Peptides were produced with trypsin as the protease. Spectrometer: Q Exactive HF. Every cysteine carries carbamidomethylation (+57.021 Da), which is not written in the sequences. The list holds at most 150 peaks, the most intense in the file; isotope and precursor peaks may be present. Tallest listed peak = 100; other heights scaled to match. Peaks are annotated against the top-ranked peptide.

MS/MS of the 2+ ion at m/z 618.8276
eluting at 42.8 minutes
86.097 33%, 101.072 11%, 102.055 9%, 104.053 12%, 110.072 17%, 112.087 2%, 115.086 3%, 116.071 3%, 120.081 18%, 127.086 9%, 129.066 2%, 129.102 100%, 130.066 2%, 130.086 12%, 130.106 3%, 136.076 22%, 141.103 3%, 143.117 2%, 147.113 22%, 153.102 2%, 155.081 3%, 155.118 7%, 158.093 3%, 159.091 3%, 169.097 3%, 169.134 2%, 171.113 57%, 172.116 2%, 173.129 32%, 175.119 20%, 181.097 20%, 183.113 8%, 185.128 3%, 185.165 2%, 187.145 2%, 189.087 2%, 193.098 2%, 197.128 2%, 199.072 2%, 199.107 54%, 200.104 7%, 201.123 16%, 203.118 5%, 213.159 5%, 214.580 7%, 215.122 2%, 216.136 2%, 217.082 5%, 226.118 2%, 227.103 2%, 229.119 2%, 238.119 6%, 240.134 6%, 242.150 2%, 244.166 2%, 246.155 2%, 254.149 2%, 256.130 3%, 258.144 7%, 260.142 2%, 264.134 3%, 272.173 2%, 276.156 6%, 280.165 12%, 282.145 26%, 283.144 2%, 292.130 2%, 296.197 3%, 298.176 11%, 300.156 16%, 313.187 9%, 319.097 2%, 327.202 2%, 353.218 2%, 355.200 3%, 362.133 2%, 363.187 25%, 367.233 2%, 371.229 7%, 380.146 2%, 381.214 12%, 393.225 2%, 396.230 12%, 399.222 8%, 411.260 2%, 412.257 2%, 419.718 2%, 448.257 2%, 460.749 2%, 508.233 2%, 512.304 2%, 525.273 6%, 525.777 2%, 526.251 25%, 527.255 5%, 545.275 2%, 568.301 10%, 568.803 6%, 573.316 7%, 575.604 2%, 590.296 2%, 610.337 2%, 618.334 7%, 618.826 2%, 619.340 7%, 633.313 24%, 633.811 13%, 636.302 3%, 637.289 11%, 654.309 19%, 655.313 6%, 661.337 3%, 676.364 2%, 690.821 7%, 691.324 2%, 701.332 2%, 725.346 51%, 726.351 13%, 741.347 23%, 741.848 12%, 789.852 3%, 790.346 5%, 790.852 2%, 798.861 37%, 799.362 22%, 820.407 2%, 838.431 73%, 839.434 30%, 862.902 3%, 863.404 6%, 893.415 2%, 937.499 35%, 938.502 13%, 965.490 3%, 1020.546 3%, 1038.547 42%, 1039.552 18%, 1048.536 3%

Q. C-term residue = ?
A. K, lysine.

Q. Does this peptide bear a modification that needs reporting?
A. No, none to report.

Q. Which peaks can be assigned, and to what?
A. 147.113 [y_1 +K], 276.156 [y_2 +E], 363.187 [y_3 +S], 526.251 [y_4 +Y], 654.309 [y_5 +Q], 725.346 [y_6 +A], 838.431 [y_7 +L], 419.718 [y_7++], 937.499 [y_8 +V], 1038.547 [y_9 +T], 568.301 [y_10++ +P], 199.107 [b_2 +TP], 300.156 [b_3 +T], 399.222 [b_4 +V], 512.304 [b_5 +L], 129.102 [y_1-H2O], 130.086 [y_1-NH3], 258.144 [y_2-H2O], 636.302 [y_5-H2O], 637.289 [y_5-NH3], 181.097 [b_2-H2O], 282.145 [b_3-H2O], 381.214 [b_4-H2O], 171.113 [a_2], 371.229 [a_4], 618.826 [prec++], 173.129 [int TV-CO], 183.113 [int TV-H2O], 185.128 [int LA], 185.165 [int VL-CO], 189.087 [int SE-CO], 199.072 [int SE-H2O], 200.104 [int AQ], 201.123 [int TV], 213.159 [int VL], 217.082 [int SE], 264.134 [int QY-CO], 280.165 [int PTV-H2O], 292.130 [int QY], 298.176 [int PTV], 313.187 [int LAQ], 362.133 [int YSE-H2O], 380.146 [int YSE], 411.260 [int PTVL], 412.257 [int VLAQ], 86.097 [imm L/I], 101.072 [imm Q], 102.055 [imm E], 136.076 [imm Y], 130.106 [y_1-H2O 13C], 172.116 [a_2 13C], 527.255 [y_4 13C], 568.803 [y_10++ 13C], 655.313 [y_5 13C], 726.351 [y_6 13C], 839.434 [y_7 13C], 938.502 [y_8 13C], 1039.552 [y_9 13C]

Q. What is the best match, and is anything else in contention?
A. TPTVLAQYSEK - 99%

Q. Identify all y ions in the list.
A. y1, y2, y3, y4, y5, y6, y7, y8, y9 and y10.

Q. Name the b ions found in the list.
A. b2, b3, b4 and b5.

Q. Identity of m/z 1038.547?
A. That's y_9 at m/z 1038.547, in other words the last 9 residues (TVLAQYSEK), charge 1+.

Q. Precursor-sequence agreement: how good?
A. The theoretical value, m/z 618.8272, yields a relative error of +0.7 ppm.